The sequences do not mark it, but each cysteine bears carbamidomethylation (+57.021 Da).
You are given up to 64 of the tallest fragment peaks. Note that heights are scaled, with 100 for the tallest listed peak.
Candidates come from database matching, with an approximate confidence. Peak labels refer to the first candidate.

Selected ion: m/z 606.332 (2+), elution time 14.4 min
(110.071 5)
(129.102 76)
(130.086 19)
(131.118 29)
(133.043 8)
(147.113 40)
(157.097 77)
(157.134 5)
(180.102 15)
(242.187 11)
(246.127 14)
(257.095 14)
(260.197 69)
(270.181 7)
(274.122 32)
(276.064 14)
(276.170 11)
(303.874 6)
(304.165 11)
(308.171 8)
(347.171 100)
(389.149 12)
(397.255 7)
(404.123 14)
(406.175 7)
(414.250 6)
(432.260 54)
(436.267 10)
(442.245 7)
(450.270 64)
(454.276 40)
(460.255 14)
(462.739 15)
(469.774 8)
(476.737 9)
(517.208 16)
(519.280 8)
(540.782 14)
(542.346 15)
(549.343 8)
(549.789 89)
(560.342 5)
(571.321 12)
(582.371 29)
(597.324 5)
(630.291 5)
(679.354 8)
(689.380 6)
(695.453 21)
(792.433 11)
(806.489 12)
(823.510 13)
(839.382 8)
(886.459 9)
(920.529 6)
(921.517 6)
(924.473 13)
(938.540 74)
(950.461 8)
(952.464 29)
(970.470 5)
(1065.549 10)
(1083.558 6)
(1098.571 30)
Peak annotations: {"147.113": "y1 +K", "260.197": "y2 +L", "397.255": "y3 +H", "454.276": "y4 +G", "582.371": "y5 +K", "695.453": "y6 +L", "823.510": "y7 +Q", "938.540": "y8 +D", "469.774": "y8(2+)", "1098.571": "y9 +C", "549.789": "y9(2+)", "274.122": "b2 +IC", "389.149": "b3 +D", "517.208": "b4 +Q", "630.291": "b5 +L", "952.464": "b8 +KGH", "476.737": "b8(2+)", "1065.549": "b9 +L", "129.102": "y1-H2O", "130.086": "y1-NH3", "242.187": "y2-H2O", "436.267": "y4-H2O", "806.489": "y7-NH3", "920.529": "y8-H2O", "921.517": "y8-NH3", "540.782": "y9-H2O(2+)", "246.127": "a2", "924.473": "a8", "597.324": "parent-H2O(2+)", "276.064": "int(CD)", "308.171": "int(GHL)", "404.123": "int(CDQ)", "110.071": "imm(H)", "133.043": "imm(C(cam))"}
Match: ICDQLKGHLK
Estimated probability: 99%
PTMs: only the fixed ones; Chemical formula: C52H90N16O15S; Bond coverage: 9 of 9; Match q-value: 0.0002; Observed mass: 1210.649 Da; Order taken from the database: none

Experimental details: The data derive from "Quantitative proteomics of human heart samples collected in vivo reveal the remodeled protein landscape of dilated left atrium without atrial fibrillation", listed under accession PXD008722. The sample originates from Homo sapiens. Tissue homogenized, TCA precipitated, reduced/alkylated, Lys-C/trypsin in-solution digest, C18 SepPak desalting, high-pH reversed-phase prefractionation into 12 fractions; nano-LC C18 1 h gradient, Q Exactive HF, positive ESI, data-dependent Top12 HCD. Sample conditions: material: right atrium biopsy; clinical group: mitral valve regurgitation; fraction: 6. The digest was prepared with trypsin. Fragmentation technique: HCD.